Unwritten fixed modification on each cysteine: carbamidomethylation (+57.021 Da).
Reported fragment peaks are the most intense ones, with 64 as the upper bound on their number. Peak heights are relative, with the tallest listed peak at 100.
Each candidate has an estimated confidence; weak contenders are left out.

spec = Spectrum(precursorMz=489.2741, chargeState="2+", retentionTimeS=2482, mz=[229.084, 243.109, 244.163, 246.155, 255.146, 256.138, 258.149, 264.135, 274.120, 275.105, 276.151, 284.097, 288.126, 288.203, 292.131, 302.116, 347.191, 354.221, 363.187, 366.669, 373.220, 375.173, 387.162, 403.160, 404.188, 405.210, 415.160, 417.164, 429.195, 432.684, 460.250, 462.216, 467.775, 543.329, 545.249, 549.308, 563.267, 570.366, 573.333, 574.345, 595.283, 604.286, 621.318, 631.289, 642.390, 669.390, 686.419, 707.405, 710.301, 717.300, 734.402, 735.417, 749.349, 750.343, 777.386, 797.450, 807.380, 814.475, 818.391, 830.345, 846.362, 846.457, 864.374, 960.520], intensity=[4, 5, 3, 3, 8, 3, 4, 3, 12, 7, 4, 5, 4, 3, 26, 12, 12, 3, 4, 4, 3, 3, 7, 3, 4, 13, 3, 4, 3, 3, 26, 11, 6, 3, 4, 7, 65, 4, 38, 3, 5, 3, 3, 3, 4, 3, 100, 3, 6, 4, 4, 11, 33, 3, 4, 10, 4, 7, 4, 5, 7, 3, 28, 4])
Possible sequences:
- YQLISTPR (99%)
Mods: none
Calculated mass: 976.5342 Da
Matched intensity: 43%
Bond coverage: 5 of 7
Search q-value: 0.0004
Neutral mass: 976.534 Da
Residues the ladder does not order: T6-R8
Fragment annotation:
* 686.419 = y6
* 573.333 = y5
* 460.250 = y4
* 292.131 = b2
* 405.210 = b3
* 274.120 = b2-18
* 797.450 = y7-17
* 255.146 = y2-17
* 814.475 = y7
* 275.105 = b2-17
* 669.390 = y6-17
* 264.135 = a2
* 373.220 = y3

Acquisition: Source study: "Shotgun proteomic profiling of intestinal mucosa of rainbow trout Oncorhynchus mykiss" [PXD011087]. Derived from Oncorhynchus mykiss. Conditions of this sample: material: posterior intestinal mucosa; treatment: Yersinia ruckeri biotype 2 (A7959-11) bath exposure; time: 3 days post exposure; extract: FASP tryptic digest. The enzyme used for digestion was trypsin. Mass spectrometer: TripleTOF 5600.